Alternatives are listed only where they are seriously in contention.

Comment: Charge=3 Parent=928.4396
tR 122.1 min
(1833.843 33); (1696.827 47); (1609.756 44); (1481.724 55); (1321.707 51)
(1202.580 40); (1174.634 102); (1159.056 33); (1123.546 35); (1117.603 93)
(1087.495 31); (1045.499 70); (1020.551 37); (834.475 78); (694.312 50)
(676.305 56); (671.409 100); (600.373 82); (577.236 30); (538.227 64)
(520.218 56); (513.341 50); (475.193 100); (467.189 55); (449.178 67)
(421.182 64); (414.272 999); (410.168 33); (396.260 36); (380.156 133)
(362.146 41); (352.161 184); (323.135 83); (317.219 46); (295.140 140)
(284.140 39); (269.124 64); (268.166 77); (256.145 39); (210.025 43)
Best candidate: GPN[Ammonia-loss]GASAGVGAQHSQC[Carbamidomethyl]FGPWYASVPGLK 50%
Measured neutral mass: 2782.297 Da
What each peak is:
256.15 int PW-CO
268.17 int PGL
284.14 int PW
317.22 y3
323.14 int PN[Ammonia-loss]GA
352.16 a5
362.15 b5-H2O
380.16 b5
396.26 y4-H2O
410.17 int PN[Ammonia-loss]GAS
414.27 y4
449.18 b6-H2O
467.19 b6
513.34 y5
520.22 b7-H2O
538.23 b7
577.24 b8-H2O
600.37 y6
671.41 y7
676.31 b9-H2O
694.31 b9
834.48 y8
1020.55 y9
1045.50 y19++
1087.50 b13
1117.60 y10
1123.55 y21++
1159.06 y22++
1174.63 y11
1202.58 y23++
1321.71 y12
1481.72 y13
1696.83 y15

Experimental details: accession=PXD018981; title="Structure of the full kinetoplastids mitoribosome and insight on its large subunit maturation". Organisms in this study: Leishmania tarentolae and Trypanosoma cruzi cruzi. Protein digestion was performed with trypsin. Note that the instrument was Q Exactive.